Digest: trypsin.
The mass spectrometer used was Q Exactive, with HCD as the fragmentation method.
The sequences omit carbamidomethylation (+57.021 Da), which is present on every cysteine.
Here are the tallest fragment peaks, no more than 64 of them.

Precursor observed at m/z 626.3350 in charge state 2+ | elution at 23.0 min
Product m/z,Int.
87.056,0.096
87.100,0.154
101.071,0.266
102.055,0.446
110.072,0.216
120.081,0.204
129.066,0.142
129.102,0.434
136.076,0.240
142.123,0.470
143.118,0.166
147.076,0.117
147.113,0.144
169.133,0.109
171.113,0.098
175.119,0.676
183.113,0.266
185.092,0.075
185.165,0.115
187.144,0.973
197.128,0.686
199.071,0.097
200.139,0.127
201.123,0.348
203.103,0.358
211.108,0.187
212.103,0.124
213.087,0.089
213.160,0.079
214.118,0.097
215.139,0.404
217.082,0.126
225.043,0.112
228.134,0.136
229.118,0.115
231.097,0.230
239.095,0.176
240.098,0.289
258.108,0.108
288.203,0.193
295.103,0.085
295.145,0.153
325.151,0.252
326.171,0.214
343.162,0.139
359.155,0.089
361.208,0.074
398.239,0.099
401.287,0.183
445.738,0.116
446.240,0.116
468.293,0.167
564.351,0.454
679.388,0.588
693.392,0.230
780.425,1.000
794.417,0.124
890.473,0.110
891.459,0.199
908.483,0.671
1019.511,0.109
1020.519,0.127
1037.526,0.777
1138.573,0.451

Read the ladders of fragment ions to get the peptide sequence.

Precursor: m/z 626.3350; charge: 2+; neutral mass: 1250.655 Da.

The y ladder begins at 19.018 (water plus a proton) and is read from the C-terminus:
y1 175.119: +156.101 = R
y2 288.203: +113.084 = L/I
y3 401.287: +113.084 = L/I
y4 564.351: +163.064 = Y
y5 693.392: +129.041 = E
y6 780.425: +87.033 = S
y7 908.483: +128.058 = Q
y8 1037.526: +129.043 = E
y9 1138.573: +101.047 = T
MH+ exceeds the last y ion by 113.09, corresponding to L/I

Match = ITEQSEYLIR, mass (calc.) = 1250.651 Da. The ladders do not distinguish L from I.

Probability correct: 0.99
Assigned peaks:
| m/z | ion |
|---|---|
| 101.07 | Imm-Q |
| 102.06 | Imm-E |
| 136.08 | Imm-Y |
| 175.12 | y1+ |
| 187.14 | a2+ |
| 197.13 | b2-H2O+ |
| 199.07 | int. SE-H2O |
| 203.10 | int. TE-CO |
| 213.09 | int. TE-H2O |
| 215.14 | b2+ |
| 217.08 | int. SE |
| 231.10 | int. TE |
| 240.10 | int. EQ-H2O |
| 258.11 | int. EQ |
| 288.20 | y2+ |
| 326.17 | b3-H2O+ |
| 359.16 | int. TEQ |
| 401.29 | y3+ |
| 445.74 | y7-H2O++ |
| 446.24 | y7-H2O++ isotope |
| 564.35 | y4+ |
| 693.39 | y5+ |
| 780.43 | y6+ |
| 890.47 | y7-H2O+ |
| 891.46 | y7-NH3+ |
| 908.48 | y7+ |
| 1019.51 | y8-H2O+ |
| 1020.52 | y8-H2O+ isotope |
| 1037.53 | y8+ |
| 1138.57 | y9+ |